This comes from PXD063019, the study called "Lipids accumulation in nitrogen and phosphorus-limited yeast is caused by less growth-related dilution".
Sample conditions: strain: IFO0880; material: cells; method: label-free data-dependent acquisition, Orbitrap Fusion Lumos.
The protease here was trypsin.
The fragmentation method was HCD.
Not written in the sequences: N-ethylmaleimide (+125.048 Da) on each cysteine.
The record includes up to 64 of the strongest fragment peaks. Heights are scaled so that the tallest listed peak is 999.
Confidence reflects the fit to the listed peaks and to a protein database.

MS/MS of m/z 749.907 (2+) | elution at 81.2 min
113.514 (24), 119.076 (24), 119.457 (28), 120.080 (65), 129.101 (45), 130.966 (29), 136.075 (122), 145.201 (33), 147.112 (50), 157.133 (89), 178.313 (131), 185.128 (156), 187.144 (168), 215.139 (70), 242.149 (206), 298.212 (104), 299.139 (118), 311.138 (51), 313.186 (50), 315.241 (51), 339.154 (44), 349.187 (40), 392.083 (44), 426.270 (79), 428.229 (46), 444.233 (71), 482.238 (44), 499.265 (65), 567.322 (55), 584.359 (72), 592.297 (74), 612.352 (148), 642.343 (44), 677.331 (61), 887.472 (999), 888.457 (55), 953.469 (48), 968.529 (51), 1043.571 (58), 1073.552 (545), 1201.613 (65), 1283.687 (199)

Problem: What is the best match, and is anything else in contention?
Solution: LALQWPLAEQMAK
Certainty: 99%
Other possibilities: none found

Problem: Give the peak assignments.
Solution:
  887.472 y8
  1073.552 y9
  242.149 internal LQ
  185.128 b2
  612.352 b5
  298.212 b3
  157.133 a2
  426.270 b4
  592.297 y10-H2O^2
  584.359 a5
  444.233 y8^2
  499.265 internal ALQW
  1201.613 y10
  677.331 y6
  313.186 internal ALQ
  147.112 y1
  428.229 internal LQW
  129.101 y1-H2O
  349.187 y3

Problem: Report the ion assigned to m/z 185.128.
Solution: The identity of the m/z 185.128 peak is b2: the first 2 residues (LA), charge 1+.